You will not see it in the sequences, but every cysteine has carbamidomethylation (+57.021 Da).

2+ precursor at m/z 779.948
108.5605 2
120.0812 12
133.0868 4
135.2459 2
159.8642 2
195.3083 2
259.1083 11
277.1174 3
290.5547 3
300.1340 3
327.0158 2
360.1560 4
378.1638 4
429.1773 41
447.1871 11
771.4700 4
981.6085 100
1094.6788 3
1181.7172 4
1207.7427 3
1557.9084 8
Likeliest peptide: [Acetyl]-SFTSIPILDLALAR
Estimated probability: 0.90
Share of listed intensity explained: 68%
From protein: Fe2OG dioxygenase domain-containing protein (BJF96_g4333, A0A2J8D9K7)
Location: 2-15
Observed mass: 1557.881 Da
Marked peaks:
981.6085 → y9
120.0812 → Imm-F
447.1871 → b4-H2O
259.1083 → b2-H2O
1181.7172 → y11
378.1638 → b3
360.1560 → b3-H2O
771.4700 → y7
1094.6788 → y10
277.1174 → b2

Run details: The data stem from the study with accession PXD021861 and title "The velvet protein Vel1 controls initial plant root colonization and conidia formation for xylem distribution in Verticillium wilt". The specimen is from Verticillium dahliae JR2. Sample details: strain: JR2; material: mycelium; medium: potato dextrose medium; time: 72 h growth; extract: GFP-Trap affinity pull-down. Enzyme used for proteolysis: trypsin. What were the spectra measured on? Q Exactive HF. Multiply charged fragments may be listed at their singly charged m/z, since the data were charge-deconvoluted.